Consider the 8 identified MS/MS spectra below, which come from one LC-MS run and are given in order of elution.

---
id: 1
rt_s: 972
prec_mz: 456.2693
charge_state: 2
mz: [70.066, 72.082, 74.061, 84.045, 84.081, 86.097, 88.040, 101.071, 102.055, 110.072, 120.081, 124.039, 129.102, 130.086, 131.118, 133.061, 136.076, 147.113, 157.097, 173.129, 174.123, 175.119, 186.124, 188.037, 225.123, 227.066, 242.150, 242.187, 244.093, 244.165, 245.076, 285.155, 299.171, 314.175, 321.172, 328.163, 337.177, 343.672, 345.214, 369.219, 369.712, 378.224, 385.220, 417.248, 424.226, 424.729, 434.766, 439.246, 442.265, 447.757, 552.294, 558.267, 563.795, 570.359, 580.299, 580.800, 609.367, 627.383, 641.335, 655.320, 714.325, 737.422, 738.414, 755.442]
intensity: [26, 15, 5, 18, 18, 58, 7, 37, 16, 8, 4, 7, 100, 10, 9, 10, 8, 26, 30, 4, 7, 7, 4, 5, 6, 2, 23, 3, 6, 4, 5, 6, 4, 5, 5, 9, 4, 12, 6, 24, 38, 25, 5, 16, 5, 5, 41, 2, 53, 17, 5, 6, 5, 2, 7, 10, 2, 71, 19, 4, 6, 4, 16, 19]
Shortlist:
  [Carbamyl]-LQGKPPTK, probability 99%
Identified fragments: 70.066 immonium P; 74.061 immonium T; 84.045 immonium Q-NH3; 84.081 immonium K-NH3; 86.097 immonium L/I; 101.071 immonium Q; 129.102 a1; 130.086 y1-NH3; 147.113 y1; 157.097 b1; 186.124 internal-GK; 285.155 b2; 345.214 y3; 369.219 y7-H2O 2+; 369.712 y7-NH3 2+; 378.224 y7 2+; 442.265 y4; 447.757 p-NH3 2+; 570.359 y5; 609.367 y6-H2O; 627.383 y6; 738.414 y7-NH3; 755.442 y7

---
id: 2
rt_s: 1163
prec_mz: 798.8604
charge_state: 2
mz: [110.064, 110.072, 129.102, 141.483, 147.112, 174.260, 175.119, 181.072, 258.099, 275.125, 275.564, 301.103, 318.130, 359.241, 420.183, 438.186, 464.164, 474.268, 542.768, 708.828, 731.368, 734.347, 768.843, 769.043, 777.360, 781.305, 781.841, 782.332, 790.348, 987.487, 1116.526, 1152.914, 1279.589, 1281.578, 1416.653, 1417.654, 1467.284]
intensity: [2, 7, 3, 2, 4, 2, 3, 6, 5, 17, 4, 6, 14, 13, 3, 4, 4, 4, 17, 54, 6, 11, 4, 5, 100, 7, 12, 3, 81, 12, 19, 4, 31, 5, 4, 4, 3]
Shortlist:
  [Carbamyl]-HHYEQQQEDLAR, probability 99%
Identified fragments: 110.072 immonium H; 175.119 y1; 181.072 b1; 318.130 b2; 359.241 y3; 474.268 y4; 708.828 y11 2+; 731.368 y6; 790.348 p-NH3 2+; 987.487 y8; 1116.526 y9; 1279.589 y10; 1416.653 y11; 1417.654 y11 iso1

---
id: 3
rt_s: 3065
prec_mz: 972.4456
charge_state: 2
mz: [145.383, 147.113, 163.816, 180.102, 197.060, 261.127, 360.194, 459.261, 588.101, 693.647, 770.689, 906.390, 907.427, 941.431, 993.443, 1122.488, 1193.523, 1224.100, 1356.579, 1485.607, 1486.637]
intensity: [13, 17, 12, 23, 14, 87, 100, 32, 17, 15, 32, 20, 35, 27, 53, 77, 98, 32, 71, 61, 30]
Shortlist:
  LM[Oxidation]VVEYAESTNNC[Carbamidomethyl]QAAK, probability 99%
Identified fragments: 147.113 y1; 261.127 b2; 360.194 b3; 459.261 b4; 993.443 y9; 1122.488 y10; 1193.523 y11; 1356.579 y12; 1485.607 y13

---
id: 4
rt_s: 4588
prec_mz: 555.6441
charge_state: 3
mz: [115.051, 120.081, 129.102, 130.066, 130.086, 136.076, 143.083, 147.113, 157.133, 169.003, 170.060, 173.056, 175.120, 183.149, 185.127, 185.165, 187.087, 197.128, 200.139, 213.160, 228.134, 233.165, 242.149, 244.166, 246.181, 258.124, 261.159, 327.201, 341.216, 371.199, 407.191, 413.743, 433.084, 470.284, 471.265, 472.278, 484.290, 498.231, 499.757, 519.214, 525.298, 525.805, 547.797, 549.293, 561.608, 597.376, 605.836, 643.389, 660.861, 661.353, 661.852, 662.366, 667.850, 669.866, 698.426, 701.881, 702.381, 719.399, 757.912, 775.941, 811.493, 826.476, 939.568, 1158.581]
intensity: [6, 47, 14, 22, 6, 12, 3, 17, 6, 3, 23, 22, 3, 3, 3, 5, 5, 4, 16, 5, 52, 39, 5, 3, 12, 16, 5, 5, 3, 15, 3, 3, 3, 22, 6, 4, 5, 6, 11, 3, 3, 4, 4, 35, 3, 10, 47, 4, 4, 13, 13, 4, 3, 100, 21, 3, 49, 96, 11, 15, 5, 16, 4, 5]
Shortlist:
  [Carbamyl]-AIVQLVNERQPQAR, probability 99%
Identified fragments: 115.051 b1; 175.120 y1; 185.165 internal-IV-CO; 200.139 a2; 213.160 internal-IV; 228.134 b2; 242.149 internal-QL; 327.201 b3; 341.216 internal-IVQ; 471.265 y4; 499.757 y8 2+; 525.298 b9-NH3 2+; 549.293 y9 2+; 605.836 y10 2+; 660.861 y11-H2O 2+; 661.353 y11-NH3 2+; 661.852 y11-NH3 2+ iso1; 669.866 y11 2+; 701.881 b12-NH3 2+; 719.399 y12 2+; 775.941 y13 2+

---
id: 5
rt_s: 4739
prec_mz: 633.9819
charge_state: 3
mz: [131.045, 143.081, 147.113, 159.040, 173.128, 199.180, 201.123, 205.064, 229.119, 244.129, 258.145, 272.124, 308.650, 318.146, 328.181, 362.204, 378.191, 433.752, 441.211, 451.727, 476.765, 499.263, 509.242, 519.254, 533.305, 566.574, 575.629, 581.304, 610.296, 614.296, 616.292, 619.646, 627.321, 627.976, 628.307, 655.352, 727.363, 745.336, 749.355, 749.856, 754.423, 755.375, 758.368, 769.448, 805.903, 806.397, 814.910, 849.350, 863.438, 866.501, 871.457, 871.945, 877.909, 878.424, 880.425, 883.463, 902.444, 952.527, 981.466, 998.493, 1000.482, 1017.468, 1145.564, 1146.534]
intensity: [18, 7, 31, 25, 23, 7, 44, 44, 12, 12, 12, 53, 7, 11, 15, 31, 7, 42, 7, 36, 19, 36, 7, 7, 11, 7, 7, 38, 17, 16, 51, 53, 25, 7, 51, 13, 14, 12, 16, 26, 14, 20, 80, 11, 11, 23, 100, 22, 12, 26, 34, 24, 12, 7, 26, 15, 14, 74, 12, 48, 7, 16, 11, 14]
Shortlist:
  [Carbamyl]-DLLNRVEDFQQHSQK, probability 99%
Identified fragments: 131.045 a1; 147.113 y1; 159.040 b1; 201.123 internal-VE-CO; 229.119 internal-VE; 244.129 a2; 258.145 y2-NH3; 272.124 b2; 328.181 b5 2+; 362.204 y3; 378.191 y6 2+; 451.727 y7 2+; 499.263 y4; 509.242 y8 2+; 581.304 y14 3+; 610.296 y5-NH3; 614.296 y10-H2O 2+; 627.321 y5; 627.976 p-H2O 3+; 628.307 p-NH3 3+; 655.352 b5; 749.355 y12-H2O 2+; 749.856 y12-NH3 2+; 754.423 b6; 755.375 y6; 758.368 y12 2+; 805.903 y13-H2O 2+; 806.397 y13-NH3 2+; 814.910 y13 2+; 871.457 y14 2+; 883.463 b7; 902.444 y7; 981.466 b8-NH3; 998.493 b8; 1017.468 y8; 1145.564 b9

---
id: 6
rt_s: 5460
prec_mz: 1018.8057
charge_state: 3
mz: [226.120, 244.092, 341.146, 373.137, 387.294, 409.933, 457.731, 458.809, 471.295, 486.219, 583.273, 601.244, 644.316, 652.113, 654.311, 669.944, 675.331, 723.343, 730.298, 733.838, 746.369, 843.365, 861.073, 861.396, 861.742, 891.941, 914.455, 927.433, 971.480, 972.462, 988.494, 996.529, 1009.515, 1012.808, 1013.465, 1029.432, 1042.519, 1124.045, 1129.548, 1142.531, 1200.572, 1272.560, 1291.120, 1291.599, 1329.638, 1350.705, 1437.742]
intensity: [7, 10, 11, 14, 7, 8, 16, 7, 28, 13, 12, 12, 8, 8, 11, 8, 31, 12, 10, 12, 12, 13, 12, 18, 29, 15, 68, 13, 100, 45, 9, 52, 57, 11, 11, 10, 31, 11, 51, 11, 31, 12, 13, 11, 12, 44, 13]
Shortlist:
  GADEEVELEGLEPQDLEASAGPAAGAAEEAK as its M+1 isotope, probability 90%
Identified fragments: 226.120 internal-PQ; 244.092 b3; 341.146 internal-PQD; 373.137 b4; 457.731 y10 2+; 486.219 internal-QDLE; 583.273 internal-PQDLE; 601.244 b6; 654.311 internal-PQDLEA; 675.331 y7; 730.298 b7; 746.369 y8; 843.365 b8; 891.941 y19 2+; 914.455 y10; 971.480 y11; 1012.808 p-NH3 3+; 1029.432 b10; 1042.519 y12; 1129.548 y13; 1142.531 b11; 1200.572 y14; 1329.638 y15

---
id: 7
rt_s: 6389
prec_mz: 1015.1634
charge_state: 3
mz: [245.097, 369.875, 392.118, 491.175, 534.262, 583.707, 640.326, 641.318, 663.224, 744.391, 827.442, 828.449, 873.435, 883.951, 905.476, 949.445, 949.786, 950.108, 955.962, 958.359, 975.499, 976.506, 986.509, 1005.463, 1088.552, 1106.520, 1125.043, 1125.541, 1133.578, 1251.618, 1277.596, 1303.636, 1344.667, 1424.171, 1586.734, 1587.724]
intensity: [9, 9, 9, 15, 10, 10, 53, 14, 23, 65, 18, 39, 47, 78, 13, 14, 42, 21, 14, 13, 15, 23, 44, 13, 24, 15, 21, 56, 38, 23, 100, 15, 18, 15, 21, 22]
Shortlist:
  [Gln->pyro-Glu]-QVC[Carbamidomethyl]RLPPAAGDEPPDPNLFIEPITEER, probability 90%
Identified fragments: 640.326 b5; 744.391 y6; 873.435 y7; 883.951 y15 2+; 905.476 b8; 955.962 b18 2+; 976.506 b9; 986.509 y8; 1133.578 y9; 1277.596 b12; 1586.734 b15

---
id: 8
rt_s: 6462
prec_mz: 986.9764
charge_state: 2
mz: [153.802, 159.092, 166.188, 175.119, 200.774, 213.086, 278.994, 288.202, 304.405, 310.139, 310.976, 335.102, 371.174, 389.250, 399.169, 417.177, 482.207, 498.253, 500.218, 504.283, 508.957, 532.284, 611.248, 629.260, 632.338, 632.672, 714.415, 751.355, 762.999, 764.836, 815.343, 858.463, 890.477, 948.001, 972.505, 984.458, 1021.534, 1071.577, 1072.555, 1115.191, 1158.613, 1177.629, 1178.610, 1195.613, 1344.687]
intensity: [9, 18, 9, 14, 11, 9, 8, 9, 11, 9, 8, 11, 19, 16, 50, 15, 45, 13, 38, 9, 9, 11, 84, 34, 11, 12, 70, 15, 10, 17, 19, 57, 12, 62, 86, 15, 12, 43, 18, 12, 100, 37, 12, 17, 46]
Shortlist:
  [Gln->pyro-Glu]-QMGVTEWSVNGSPIDTLR, probability 99%
Identified fragments: 159.092 immonium W; 175.119 y1; 288.202 y2; 371.174 a4; 389.250 y3; 399.169 b4; 417.177 internal-TEW; 482.207 b5-H2O; 500.218 b5; 504.283 y4; 611.248 b6-H2O; 629.260 b6; 714.415 y6; 815.343 b7; 858.463 y8; 972.505 y9; 1071.577 y10; 1158.613 y11; 1344.687 y12

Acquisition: Sample organism: Homo sapiens. The study identifies SUMO-2 target proteins whose SUMOylation changes under replication stress in human cells. U2OS cells expressing His10-SUMO-2 were treated with hydroxyurea for 0, 2 or 24 hours, with parental U2OS cells as purification control, in five biological replicates; a site-specific approach mapped SUMO-2 acceptor lysines. Sample details: strain: U2OS; treatment: hydroxyurea; time: 2 h; extract: His10-SUMO-2 conjugate purification (denaturing). Protease for the digest: trypsin. Which fragmentation method? HCD.